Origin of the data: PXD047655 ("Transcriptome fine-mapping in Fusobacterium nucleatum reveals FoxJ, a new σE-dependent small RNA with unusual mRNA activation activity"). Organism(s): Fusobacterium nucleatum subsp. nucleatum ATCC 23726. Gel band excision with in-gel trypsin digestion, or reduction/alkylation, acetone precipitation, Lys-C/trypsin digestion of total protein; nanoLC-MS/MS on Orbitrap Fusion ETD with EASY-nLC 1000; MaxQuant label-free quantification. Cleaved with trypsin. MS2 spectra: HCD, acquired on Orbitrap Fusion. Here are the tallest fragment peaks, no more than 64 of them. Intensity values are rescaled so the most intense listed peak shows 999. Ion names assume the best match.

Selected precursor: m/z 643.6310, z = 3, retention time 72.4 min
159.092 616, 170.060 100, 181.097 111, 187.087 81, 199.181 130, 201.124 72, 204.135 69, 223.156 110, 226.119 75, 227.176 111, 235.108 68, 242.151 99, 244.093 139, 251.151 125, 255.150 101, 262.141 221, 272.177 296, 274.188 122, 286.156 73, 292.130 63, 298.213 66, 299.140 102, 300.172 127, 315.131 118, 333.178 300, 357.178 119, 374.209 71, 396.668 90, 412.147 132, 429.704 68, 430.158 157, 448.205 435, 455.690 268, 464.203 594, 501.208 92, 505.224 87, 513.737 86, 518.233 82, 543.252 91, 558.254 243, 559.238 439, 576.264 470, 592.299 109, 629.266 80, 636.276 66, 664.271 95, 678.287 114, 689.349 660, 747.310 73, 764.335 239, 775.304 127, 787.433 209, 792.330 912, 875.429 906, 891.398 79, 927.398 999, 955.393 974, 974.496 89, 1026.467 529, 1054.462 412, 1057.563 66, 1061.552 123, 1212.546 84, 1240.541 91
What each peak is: 262.141 -> y2 | 333.178 -> y3 | 448.205 -> y4 | 576.264 -> y5 | 689.349 -> y6 | 875.429 -> y7 | 974.496 -> y8 | 292.130 -> b2 | 678.287 -> b5 | 792.330 -> b6 | 396.668 -> b6++ | 955.393 -> b7 | 1054.462 -> b8 | 1240.541 -> b9 | 558.254 -> y5-H2O | 559.238 -> y5-NH3 | 429.704 -> y7-NH3++ | 775.304 -> b6-NH3 | 764.335 -> a6 | 927.398 -> a7 | 1026.467 -> a8 | 1212.546 -> a9 | 242.151 -> IQ internal | 244.093 -> QD internal | 272.177 -> WI-CO internal | 286.156 -> VW internal | 300.172 -> WI internal | 315.131 -> QDA internal | 357.178 -> IQD internal | 430.158 -> QDAD internal | 501.208 -> DRDN internal | 159.092 -> immonium W
Sequence: YQDRDNYVWIQDADK
Assignment confidence: very strong, 99%
Modified residues: none | Intensity explained: 73% | Backbone bonds with an ion: 10 of 14 | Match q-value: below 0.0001 | Source protein: Urocanate hydratase (hutU, D5RDU2) | Taxon: Fusobacterium nucleatum | Precursor neutral mass: 1927.871 Da | Order not fixed by the main ion series: Y1-Q2, D3-D5, D14-K15